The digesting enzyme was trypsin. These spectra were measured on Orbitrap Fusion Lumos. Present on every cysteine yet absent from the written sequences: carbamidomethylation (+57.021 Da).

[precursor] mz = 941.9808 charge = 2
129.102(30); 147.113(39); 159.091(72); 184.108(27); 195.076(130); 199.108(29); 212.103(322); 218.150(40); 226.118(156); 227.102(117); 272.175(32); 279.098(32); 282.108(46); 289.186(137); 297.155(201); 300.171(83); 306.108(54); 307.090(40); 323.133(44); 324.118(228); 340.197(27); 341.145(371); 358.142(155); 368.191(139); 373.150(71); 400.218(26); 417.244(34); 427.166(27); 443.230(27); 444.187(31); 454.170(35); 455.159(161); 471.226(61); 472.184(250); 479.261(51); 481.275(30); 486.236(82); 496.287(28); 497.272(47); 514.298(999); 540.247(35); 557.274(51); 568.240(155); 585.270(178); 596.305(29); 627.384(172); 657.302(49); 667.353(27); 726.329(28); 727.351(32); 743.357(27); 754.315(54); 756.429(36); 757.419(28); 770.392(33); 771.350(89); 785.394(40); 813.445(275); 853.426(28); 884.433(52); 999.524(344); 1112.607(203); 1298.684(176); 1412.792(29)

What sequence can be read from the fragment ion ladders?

The precursor ion at m/z 941.9808 carries charge 2+, so its neutral mass is 1881.947 Da.

y fragments, read from the C-terminus, starting with one water and one proton (19.018):
y1 147.113: +128.095 = K
y2 218.150: +71.037 = A
y3 289.186: +71.036 = A
y4 417.244: +128.058 = Q
y5 514.298: +97.054 = P
y6 627.384: +113.086 = L/I
y7 756.429: +129.045 = E
y8 813.445: +57.016 = G
y9 999.524: +186.079 = W
y10 1112.607: +113.083 = L/I
y11 1298.684: +186.077 = W
Last y ion to MH+: 584.27 = a gap of unknown composition

b ladder as read from the N-terminus, with a proton (1.007) as the base:
b2 212.103: +211.096 = a gap that may be N + P (this step gives no order)
b3 341.145: +129.042 = E
b4 472.184: +131.039 = M
b5 585.270: +113.086 = L/I
b6 771.350: +186.080 = W
b7 884.433: +113.083 = L/I

That gives <211.096>EMLWLWGELPQAAK; these steps do not settle the rest. I and L are not distinguished.

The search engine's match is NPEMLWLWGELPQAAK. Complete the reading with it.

NP weighs 211.096, for the gap of 211.096.
Whole peptide: calculated 1881.945 Da, measured 1881.947.

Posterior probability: 0.99
Interpreted peaks: 129.102 [y1-H2O] | 147.113 [y1] | 159.091 [imm(W)] | 184.108 [a2] | 195.076 [b2-NH3] | 199.108 [internal PE-CO] | 212.103 [b2] | 218.150 [y2] | 226.118 [internal PQ] | 227.102 [internal PE] | 272.175 [internal LW-CO] | 289.186 [y3] | 297.155 [internal PQA] | 300.171 [internal LW] | 323.133 [b3-H2O] | 324.118 [b3-NH3] | 341.145 [b3] | 358.142 [internal PEM] | 368.191 [internal PQAA] | 373.150 [internal WGE] | 400.218 [y4-NH3] | 417.244 [y4] | 444.187 [a4] | 454.170 [b4-H2O] | 455.159 [b4-NH3] | 471.226 [internal PEML] | 472.184 [b4] | 486.236 [internal LWGE] | 497.272 [y5-NH3] | 514.298 [y5] | 557.274 [a5] | 568.240 [b5-NH3] | 585.270 [b5] | 627.384 [y6] | 657.302 [internal PEMLW] | 743.357 [a6] | 754.315 [b6-NH3] | 756.429 [y7] | 770.392 [internal PEMLWL] | 771.350 [b6] | 813.445 [y8] | 884.433 [b7] | 999.524 [y9] | 1112.607 [y10] | 1298.684 [y11]